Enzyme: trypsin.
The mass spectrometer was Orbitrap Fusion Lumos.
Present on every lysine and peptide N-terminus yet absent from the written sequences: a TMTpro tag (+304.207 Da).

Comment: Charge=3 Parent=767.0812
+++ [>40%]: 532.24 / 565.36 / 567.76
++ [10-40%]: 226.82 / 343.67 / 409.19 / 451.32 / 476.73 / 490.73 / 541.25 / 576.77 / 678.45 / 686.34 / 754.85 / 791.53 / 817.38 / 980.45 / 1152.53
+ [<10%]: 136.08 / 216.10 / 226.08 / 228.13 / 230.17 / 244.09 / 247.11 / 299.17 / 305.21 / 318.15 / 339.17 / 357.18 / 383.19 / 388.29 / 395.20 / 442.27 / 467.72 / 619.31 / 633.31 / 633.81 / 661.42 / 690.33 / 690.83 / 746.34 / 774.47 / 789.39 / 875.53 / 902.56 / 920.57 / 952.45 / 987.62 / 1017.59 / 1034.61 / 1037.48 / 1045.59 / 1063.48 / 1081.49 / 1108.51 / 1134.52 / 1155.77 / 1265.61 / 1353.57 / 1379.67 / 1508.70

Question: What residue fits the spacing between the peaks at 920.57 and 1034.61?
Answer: Observed difference: 114.04. Matching residue: asparagine (N). Residue mass: 114.04.

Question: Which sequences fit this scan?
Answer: HEDMYTAINELINK
Confidence: high
Could also be: nothing close

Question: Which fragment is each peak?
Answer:
* 136.08 = Imm-Y
* 216.10 = int. NE-CO
* 226.08 = int. NE-H2O
* 228.13 = int. IN
* 244.09 = int. NE
* 299.17 = int. AIN
* 305.21 = cleaved tag
* 339.17 = int. INE-H2O
* 343.67 = b3++
* 357.18 = int. INE
* 409.19 = b4++
* 442.27 = b1+
* 451.32 = y1+
* 490.73 = b5++
* 532.24 = b6-H2O++
* 541.25 = b6++
* 565.36 = y2+
* 567.76 = b7-H2O++
* 576.77 = b7++
* 633.31 = b8++
* 633.81 = b8++ 13C
* 661.42 = y3-NH3+
* 678.45 = y3+
* 686.34 = b3+
* 690.33 = b9++
* 690.83 = b9++ 13C
* 746.34 = b10-NH3++
* 754.85 = b10++
* 789.39 = a4+
* 791.53 = y4+
* 817.38 = b4+
* 902.56 = y5-H2O+
* 920.57 = y5+
* 952.45 = a5+
* 980.45 = b5+
* 1017.59 = y6-NH3+
* 1034.61 = y6+
* 1063.48 = b6-H2O+
* 1081.49 = b6+
* 1134.52 = b7-H2O+
* 1152.53 = b7+
* 1265.61 = b8+
* 1379.67 = b9+
* 1508.70 = b10+

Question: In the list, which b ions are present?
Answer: b1, b3, b4, b5, b6, b7, b8, b9 and b10.

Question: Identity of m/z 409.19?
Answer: m/z 409.19 represents b4++, namely the first 4 residues (HEDM), charge 2+.

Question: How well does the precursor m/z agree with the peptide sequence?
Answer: Taking 767.0798 as the calculated m/z, the error equals +1.9 ppm.

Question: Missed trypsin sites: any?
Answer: None present.